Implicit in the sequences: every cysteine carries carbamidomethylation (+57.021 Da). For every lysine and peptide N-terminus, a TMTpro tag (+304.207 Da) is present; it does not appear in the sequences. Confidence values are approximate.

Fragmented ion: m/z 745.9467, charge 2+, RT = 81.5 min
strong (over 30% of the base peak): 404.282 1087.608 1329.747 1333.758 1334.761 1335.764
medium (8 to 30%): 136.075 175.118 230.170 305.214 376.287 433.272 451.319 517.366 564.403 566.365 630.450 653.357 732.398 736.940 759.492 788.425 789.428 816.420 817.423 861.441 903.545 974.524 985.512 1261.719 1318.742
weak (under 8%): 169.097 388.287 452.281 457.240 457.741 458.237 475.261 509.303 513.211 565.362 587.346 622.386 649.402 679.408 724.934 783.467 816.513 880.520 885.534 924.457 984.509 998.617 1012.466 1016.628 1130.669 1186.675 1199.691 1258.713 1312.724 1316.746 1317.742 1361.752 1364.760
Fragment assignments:
y1+ +R	175.118
y4+ +NSV	475.261
y7+ +GSI	732.398
y8+ +E	861.441
y9+ +I	974.524
y10+ +L	1087.608
b1+ +V	404.282
b2+ +L	517.366
b3+ +I	630.450
b4+ +E	759.492
b5+ +G	816.513
b6+ +S	903.545
b7+ +I	1016.628
b8+ +N	1130.669
y4-NH3+	458.237
b6-H2O+	885.534
b7-H2O+	998.617
b9-H2O+	1199.691
a1+	376.287
prec-H2O++	736.940
cleaved tag	305.214
ID: VLIEGSINSVR (confident, 99%)
PTMs: only the fixed ones
Error: -0.0 ppm
Share of listed intensity explained: 33%
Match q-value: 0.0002
Source protein: Actin-related protein 2/3 complex subunit 4 (ARPC4, P59998)
Position in protein: 61-71
Taxon: Homo sapiens

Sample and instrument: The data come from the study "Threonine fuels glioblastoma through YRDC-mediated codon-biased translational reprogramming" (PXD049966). The specimen is from Homo sapiens. Sample details: strain: GSC456; material: glioblastoma stem cells; health: glioblastoma; fraction: 04. Protease: trypsin. Instrument = Orbitrap Fusion Lumos; fragmentation = HCD.